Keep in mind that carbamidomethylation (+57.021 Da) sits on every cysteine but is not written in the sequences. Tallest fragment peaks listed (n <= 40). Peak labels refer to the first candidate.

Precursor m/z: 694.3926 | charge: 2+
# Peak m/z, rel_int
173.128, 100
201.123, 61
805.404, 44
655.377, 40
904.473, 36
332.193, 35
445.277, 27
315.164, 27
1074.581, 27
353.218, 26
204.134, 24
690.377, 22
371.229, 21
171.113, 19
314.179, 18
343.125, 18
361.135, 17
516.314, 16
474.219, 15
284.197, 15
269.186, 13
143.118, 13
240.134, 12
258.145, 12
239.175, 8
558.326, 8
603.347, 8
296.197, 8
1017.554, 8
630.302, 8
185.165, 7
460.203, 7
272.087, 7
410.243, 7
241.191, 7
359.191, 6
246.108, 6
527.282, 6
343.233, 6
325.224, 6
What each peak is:
IG-CO internal: 143.118
IG internal: 171.113
a2: 173.128
b2: 201.123
y2: 204.134
SSA internal: 246.108
LIG internal: 284.197
b3-H2O: 296.197
y3-NH3: 315.164
y3: 332.193
a4: 343.233
b4-H2O: 353.218
SSAL internal: 359.191
DSSA internal: 361.135
b4: 371.229
y4: 445.277
y5: 516.314
y6: 603.347
y7: 690.377
y8: 805.404
y9: 904.473
y10: 1017.554
y11: 1074.581
Peptide call: SLIGLVDSSALQGK - confident, 99%
PTMs: none
Calculated monoisotopic mass: 1386.7718 Da
Bond coverage: 11 of 13
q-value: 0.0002
From protein: Hydroxymethylglutaryl-CoA synthase (MMYC01_206397, A0A175W068)
Species: Madurella mycetomatis
Neutral mass: 1386.771 Da
Cleavage: one end was not made by the enzyme
Residues whose order the peaks leave open: S1-L2, G13-K14

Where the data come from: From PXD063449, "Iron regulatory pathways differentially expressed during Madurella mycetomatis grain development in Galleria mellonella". The sample was obtained from Madurella mycetomatis. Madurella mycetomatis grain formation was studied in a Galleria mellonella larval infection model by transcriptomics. Experimental condition: strain: MM55; material: mycelia; treatment: iron limitation; time: 7 days; medium: iron-deplete yeast nitrogen base with glucose and glutamine, pH 6.5; extract: SDS lysate, FASP tryptic digest. The peptides result from digestion with trypsin. Spectra from Q Exactive, fragmentation method HCD.